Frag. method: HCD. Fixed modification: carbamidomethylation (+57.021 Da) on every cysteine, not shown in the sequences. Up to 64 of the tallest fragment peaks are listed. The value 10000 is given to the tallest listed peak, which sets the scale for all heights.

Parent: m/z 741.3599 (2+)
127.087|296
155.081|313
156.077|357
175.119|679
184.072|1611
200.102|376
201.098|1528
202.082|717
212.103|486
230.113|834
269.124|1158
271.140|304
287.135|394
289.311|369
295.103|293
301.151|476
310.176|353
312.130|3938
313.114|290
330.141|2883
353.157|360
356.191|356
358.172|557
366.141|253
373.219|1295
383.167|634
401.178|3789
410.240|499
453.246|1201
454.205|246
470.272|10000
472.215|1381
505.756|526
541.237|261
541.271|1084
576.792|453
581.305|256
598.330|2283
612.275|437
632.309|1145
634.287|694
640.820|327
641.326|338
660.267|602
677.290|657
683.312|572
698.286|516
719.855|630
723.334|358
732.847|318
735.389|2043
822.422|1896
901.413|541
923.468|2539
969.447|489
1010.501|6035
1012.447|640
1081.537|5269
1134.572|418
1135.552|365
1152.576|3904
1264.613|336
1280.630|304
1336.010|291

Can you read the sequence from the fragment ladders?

Charge 2+ and m/z 741.3599 put the neutral mass of the precursor at 1480.705 Da.

The y ladder begins at 19.018 (water plus a proton) and is read from the C-terminus:
y1 175.119: +156.101 = R
y3 373.219: +198.100 = tentatively P + T, order unknown
y4 470.272: +97.053 = P
y5 598.330: +128.058 = Q
y6 735.389: +137.059 = H
y7 822.422: +87.033 = S
y8 923.468: +101.046 = T
y9 1010.501: +87.033 = S
y10 1081.537: +71.036 = A
y11 1152.576: +71.039 = A
y12 1280.630: +128.054 = Q
End of the y ladder to MH+: 201.08 = tentatively N + S, order unknown

b series read N-terminus first; origin at a proton (1.007):
b2 202.082: +201.075 = tentatively N + S, order unknown
b3 330.141: +128.059 = Q
b4 401.178: +71.037 = A
b5 472.215: +71.037 = A
b? 1012.447: +540.232 = residues left unassigned

What the steps support is <gap 201.075>QAASTSHQP<gap 198.100>R; they leave the rest open.

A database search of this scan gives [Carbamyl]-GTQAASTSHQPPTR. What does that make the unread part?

201.075: [Carbamyl]-GT, 201.075 by calculation
198.100: PT, 198.100 by calculation
The peptide's calculated mass is 1480.702 Da.

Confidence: confident, 99%
Peak identities: 175.119 = y1 | 184.072 = b2-H2O | 200.102 = internal QA | 202.082 = b2 | 212.103 = internal TQ-H2O | 230.113 = internal TQ | 271.140 = internal QAA | 301.151 = internal TQA | 312.130 = b3-H2O | 313.114 = b3-NH3 | 330.141 = b3 | 353.157 = internal SHQ | 356.191 = y3-NH3 | 358.172 = internal QAAS | 373.219 = y3 | 383.167 = b4-H2O | 401.178 = b4 | 453.246 = y4-NH3 | 454.205 = b5-H2O | 470.272 = y4 | 472.215 = b5 | 505.756 = y9++ | 541.237 = b6-H2O | 541.271 = y10++ | 576.792 = y11++ | 581.305 = y5-NH3 | 598.330 = y5 | 632.309 = y12-NH3++ | 640.820 = y12++ | 641.326 = y12++ 13C | 732.847 = precursor-NH3++ | 735.389 = y6 | 822.422 = y7 | 923.468 = y8 | 1010.501 = y9 | 1012.447 = b10 | 1081.537 = y10 | 1134.572 = y11-H2O | 1135.552 = y11-NH3 | 1152.576 = y11 | 1280.630 = y12